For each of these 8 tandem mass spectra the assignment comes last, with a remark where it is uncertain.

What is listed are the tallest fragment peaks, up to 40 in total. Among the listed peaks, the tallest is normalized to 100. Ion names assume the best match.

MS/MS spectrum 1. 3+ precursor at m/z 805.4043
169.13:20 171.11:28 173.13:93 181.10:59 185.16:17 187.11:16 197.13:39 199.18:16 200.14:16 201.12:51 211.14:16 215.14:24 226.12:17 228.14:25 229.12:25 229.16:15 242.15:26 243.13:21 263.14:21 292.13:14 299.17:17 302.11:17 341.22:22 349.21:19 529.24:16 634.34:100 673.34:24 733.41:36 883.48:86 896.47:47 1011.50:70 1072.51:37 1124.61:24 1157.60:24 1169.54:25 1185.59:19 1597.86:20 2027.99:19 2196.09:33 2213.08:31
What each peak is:
* 173.13 = a2+
* 201.12 = b2+
* 673.34 = y5+
* 883.48 = y7+
* 1597.86 = y13+
* 2027.99 = y16+
* 2196.09 = y17-H2O+
Call: TVWDWELMNDIKPIWQRPS (likely, 75%)
Precursor neutral mass: 2413.191 Da

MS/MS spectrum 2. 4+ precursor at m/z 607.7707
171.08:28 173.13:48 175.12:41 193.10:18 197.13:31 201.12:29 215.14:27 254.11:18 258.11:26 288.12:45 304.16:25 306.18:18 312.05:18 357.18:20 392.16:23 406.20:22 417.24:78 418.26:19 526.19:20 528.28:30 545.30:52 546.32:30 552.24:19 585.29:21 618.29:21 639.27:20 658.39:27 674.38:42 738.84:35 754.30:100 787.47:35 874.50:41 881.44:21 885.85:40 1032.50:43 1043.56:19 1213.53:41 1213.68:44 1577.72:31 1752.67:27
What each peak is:
* 175.12 = y1+
* 304.16 = y2+
* 357.18 = internal-DLQ
* 417.24 = y3+
* 526.19 = b5+
* 528.28 = y4-NH3+
* 545.30 = y4+
* 639.27 = b6+
* 658.39 = y5+
* 738.84 = y13++
* 754.30 = b7+
* 885.85 = b17++
* 1032.50 = y9+
* 1577.72 = y14+
* 1752.67 = b17-H2O+
Call: SDEHGIDPTGSYHGDSDLQLER (near certain, 99%)
Modifications: none; Chemical formula: C100H150N30O41; Intensity explained: 46%; Cleavages seen: 11 of 21; Precursor neutral mass: 2427.054 Da; Peptide ends: one end was not made by the enzyme

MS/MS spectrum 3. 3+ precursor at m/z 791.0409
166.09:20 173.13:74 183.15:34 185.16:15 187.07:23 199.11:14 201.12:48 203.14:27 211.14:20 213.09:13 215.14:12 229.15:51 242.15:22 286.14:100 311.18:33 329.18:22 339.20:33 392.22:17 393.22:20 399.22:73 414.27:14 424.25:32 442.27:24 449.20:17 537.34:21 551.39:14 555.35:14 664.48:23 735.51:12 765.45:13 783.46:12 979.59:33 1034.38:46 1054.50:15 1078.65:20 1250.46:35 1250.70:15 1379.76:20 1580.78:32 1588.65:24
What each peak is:
* 166.09 = y1+
* 173.13 = a2+
* 201.12 = b2+
* 242.15 = internal-AGI
* 329.18 = b4+
* 339.20 = internal-PIQ
* 414.27 = a5+
* 424.25 = b5-H2O+
* 442.27 = b5+
* 537.34 = b6-H2O+
* 555.35 = b6+
* 765.45 = b8-H2O+
* 783.46 = b8+
* 1034.38 = y10+
* 1250.46 = y12+
* 1588.65 = y15+
Call: TVAGIIVEPIQSEGGDNHASDDF (very likely, 90%)
Modifications: none; Chemical formula: C101H155N27O39; Intensity explained: 41%; Cleavages seen: 8 of 22; Precursor neutral mass: 2370.101 Da; Peptide ends: one end was not made by the enzyme

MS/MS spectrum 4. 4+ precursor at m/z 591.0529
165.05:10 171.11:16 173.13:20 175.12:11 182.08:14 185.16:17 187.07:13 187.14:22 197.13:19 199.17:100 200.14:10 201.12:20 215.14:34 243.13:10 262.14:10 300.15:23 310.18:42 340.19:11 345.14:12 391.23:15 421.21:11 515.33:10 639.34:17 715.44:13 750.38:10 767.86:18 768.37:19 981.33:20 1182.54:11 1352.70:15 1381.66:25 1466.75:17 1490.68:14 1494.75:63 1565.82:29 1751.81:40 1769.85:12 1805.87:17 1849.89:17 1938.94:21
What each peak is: no ion series assigned
Call: no peptide assigned
Precursor neutral mass: 2360.182 Da

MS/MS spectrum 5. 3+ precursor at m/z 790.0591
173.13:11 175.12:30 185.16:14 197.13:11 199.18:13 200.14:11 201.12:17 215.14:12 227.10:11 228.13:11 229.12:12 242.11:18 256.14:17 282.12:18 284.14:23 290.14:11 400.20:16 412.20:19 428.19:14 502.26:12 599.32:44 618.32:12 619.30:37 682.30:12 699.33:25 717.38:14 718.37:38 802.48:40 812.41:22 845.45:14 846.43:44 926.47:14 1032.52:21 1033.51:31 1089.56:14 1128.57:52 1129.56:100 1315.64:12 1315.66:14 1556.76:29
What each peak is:
* 173.13 = internal-SL-CO
* 175.12 = y1+
* 185.16 = a2+
* 200.14 = internal-QV-CO
* 201.12 = internal-SL
* 228.13 = internal-QV
* 242.11 = internal-PGS
* 256.14 = internal-WP-CO
* 284.14 = internal-WP
* 290.14 = y2+
* 412.20 = internal-PWQ
* 428.19 = internal-PGSW
* 619.30 = y5+
* 682.30 = b7-NH3+
* 699.33 = b7+
* 718.37 = y6+
* 812.41 = b8+
* 846.43 = y7+
* 1032.52 = y8+
* 1129.56 = y9+
* 1315.64 = y10+
* 1556.76 = y13+
Call: IVNGEDAIPGSWPWQVSLQ(deam)DR (very likely, 90%)
Modifications: deamidation on Q19; Chemical formula: C106H158N28O34; Intensity explained: 60%; Cleavages seen: 10 of 20; Precursor neutral mass: 2367.155 Da

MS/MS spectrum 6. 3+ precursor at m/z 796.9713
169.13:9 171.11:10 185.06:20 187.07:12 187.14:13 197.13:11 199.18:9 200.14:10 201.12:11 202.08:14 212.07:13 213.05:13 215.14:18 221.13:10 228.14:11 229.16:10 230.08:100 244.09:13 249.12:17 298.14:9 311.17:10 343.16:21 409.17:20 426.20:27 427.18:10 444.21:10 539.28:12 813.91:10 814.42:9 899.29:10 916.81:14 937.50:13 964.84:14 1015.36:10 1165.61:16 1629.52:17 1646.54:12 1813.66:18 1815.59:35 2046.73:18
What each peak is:
* 187.07 = internal-EG
* 187.14 = internal-LT-CO
* 197.13 = internal-LT-H2O
* 200.14 = internal-NL-CO
* 202.08 = a2+
* 212.07 = b2-H2O+
* 213.05 = b2-NH3+
* 215.14 = internal-LT
* 228.14 = internal-NL
* 230.08 = b2+
* 244.09 = y2-H2O+
* 343.16 = b3+
* 426.20 = b4-H2O+
* 427.18 = b4-NH3+
* 444.21 = b4+
* 539.28 = b5-H2O+
* 1629.52 = y16-NH3+
* 1646.54 = y16+
* 1813.66 = b16+
* 1815.59 = y17-NH3+
* 2046.73 = y19+
Call: DNLTLWTSENQGDEGDAGEGEN with a calcium ion in place of two protons (+37.947 Da) (unlocalised) (toss-up, 40%)
Precursor neutral mass: 2387.892 Da

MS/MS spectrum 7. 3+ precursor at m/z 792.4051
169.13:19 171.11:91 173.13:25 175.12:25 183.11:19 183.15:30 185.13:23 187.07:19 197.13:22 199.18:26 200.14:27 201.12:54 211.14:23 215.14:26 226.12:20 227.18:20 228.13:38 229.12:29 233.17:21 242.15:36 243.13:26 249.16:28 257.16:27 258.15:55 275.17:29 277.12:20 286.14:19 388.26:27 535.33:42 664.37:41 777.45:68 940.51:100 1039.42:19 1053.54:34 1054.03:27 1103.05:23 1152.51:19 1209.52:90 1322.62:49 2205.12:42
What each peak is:
* 171.11 = b2+
* 185.13 = internal-AL
* 187.07 = internal-GE
* 197.13 = internal-LT-H2O
* 199.18 = internal-LL-CO
* 215.14 = internal-LT
* 227.18 = internal-LL
* 242.15 = internal-LQ
* 243.13 = internal-LE
* 257.16 = y2-H2O+
* 258.15 = y2-NH3+
* 275.17 = y2+
* 277.12 = internal-EF
* 286.14 = internal-VGE
* 388.26 = y3+
* 535.33 = y4+
* 664.37 = y5+
* 777.45 = y6+
* 940.51 = y7+
* 1103.05 = y19++
* 1209.52 = b12+
* 1322.62 = b13+
* 2205.12 = y19+
Call: AVVGEEALTSDDLLYLEFLQK and a sodium ion in place of a proton (+21.982 Da), position not fixed by the fragments (toss-up, 40%)
Precursor neutral mass: 2374.193 Da

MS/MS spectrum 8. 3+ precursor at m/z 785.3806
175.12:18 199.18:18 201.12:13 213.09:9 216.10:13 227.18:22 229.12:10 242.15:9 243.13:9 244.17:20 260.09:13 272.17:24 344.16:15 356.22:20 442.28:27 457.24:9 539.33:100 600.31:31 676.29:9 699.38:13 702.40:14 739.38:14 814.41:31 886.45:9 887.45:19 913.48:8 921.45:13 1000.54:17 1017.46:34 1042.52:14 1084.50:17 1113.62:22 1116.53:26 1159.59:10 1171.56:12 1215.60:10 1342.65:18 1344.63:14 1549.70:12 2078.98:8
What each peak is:
* 175.12 = y1+
* 272.17 = y2+
* 457.24 = y9++
* 600.31 = y6+
* 699.38 = y7+
* 814.41 = y8+
* 913.48 = y9+
* 921.45 = b8+
* 1042.52 = y10+
* 1084.50 = b9+
* 1171.56 = y11+
Call: (cam)-KHPDADSLYVEEVDVGEAAPR (toss-up, 45%); alternatively KH(cam)PDADSLYVEEVDVGEAAPR (long shot, 20%)
The site of the modification is ambiguous.
Precursor neutral mass: 2353.120 Da

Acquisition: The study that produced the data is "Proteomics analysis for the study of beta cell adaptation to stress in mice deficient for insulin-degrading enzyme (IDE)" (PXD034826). The analysed material came from Mus musculus. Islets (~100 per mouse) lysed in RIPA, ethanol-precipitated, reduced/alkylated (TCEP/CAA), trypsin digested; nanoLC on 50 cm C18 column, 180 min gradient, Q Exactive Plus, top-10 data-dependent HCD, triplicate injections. The proteins underwent trypsin digestion. Multiply charged fragments may be listed at their singly charged m/z, since the data were charge-deconvoluted.